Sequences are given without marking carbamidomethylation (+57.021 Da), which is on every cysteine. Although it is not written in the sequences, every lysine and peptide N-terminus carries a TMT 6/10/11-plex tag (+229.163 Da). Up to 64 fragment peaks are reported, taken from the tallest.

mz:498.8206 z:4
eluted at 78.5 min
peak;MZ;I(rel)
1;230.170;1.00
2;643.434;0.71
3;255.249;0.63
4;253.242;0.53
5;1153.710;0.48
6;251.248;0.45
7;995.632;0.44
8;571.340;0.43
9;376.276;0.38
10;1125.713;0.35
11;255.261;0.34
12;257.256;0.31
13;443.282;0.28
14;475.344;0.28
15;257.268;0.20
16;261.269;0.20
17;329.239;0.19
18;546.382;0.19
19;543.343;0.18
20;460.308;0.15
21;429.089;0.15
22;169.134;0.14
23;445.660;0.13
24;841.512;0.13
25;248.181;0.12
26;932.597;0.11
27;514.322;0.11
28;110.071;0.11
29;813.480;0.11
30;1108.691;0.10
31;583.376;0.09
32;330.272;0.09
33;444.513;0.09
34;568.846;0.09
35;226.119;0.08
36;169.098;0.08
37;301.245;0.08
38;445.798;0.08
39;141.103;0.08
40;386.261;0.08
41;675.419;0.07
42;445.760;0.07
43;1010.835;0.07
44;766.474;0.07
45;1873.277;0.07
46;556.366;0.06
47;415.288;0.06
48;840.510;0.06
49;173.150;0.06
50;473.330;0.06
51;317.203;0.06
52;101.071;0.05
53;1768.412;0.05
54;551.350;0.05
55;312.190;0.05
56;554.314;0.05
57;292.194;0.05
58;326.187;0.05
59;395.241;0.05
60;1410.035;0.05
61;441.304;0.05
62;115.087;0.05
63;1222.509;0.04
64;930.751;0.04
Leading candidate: VNQPQKPVPAVK
How sure: 0.99
Other contenders: none
Calculated monoisotopic mass: 1991.2500 Da | Mass error: +1.6 ppm | Explained intensity: 45% | Backbone bonds with an ion: 8 of 11 | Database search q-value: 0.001 | Organism: Cyprinodon variegatus | Observed mass: 1991.253 Da | Order not shown by the fragments: P4-K6, P7-V8
Assignments: 376.276: y1; 475.344: y2; 546.382: y3; 643.434: y4; 329.239: b1; 443.282: b2; 571.340: b3; 1153.710: b6; 675.419: b8++; 554.314: b3-NH3; 568.846: b6-NH3++; 301.245: a1; 415.288: a2; 543.343: a3; 1125.713: a6; 583.376: internal PQK; 101.071: Q immonium; 230.170: tag ion

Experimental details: Organism of origin: Cyprinodon variegatus. The sample: run type: fraction series; material: liver; sex: male; TMT mix: 5 ethinyl estradiol 100 ng/L pools and 5 solvent control (DMSO) pools; time: 7 days exposure. Peptides were generated by digestion with trypsin. Source instrument: LTQ Orbitrap Elite.